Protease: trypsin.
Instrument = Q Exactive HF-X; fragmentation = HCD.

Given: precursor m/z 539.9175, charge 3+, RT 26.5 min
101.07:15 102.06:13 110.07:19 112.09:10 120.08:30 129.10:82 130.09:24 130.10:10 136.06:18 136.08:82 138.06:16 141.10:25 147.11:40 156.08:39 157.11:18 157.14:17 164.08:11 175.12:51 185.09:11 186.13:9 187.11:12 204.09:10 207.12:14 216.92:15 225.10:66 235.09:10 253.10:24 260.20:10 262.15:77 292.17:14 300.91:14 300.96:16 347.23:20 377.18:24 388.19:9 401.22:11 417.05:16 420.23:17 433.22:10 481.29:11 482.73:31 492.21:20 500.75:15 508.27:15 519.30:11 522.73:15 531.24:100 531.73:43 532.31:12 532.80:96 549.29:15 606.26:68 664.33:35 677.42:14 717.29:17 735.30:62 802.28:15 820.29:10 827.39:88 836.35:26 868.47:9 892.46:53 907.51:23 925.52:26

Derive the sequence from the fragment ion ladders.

The precursor m/z of 539.9175 at charge 3+ translates to a neutral mass of 1616.731 Da.

Reading the y ions from the C-terminus, with water plus a proton (19.018) as the start:
y1 175.12: +156.10 = R
y2 262.15: +87.03 = S
y3 377.18: +115.03 = D
y4 492.21: +115.03 = D
y5 606.26: +114.05 = N
y6 735.30: +129.04 = E
y7 836.35: +101.05 = T
Spacing between the final y ion and MH+: 781.39 = a gap, not read here

b ladder (N-terminus first), start = proton (1.007):
b2 292.17: +291.16 = a gap, perhaps K + Y
b3 420.23: +128.06 = Q

Between the cleavages of b 420.23 and y 836.35, by the precursor mass: 362.17 = a gap, not read here

These singly charged ions give only part of the sequence: [291.16 Da]Q[362.17 Da]TENDDSR.

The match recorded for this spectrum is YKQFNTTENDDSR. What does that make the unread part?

- YK: calculated 291.158, observed 291.16
- FNT: calculated 362.159, observed 362.17
Peptide mass: 1616.707 Da (calculated).

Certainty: 0.99
Assignments:
imm Y 136.08
y2 262.15
y5 606.26
y6 735.30
y1 175.12
imm F 120.08
y7 836.35
y3 377.18
y4 492.21
y1-H2O 157.11
b3 420.23
y6-H2O 717.29
imm Q 101.07
b4-H2O 549.29
b2 292.17
imm E 102.06
imm R-NH3 112.09
b7-H2O²⁺ 433.22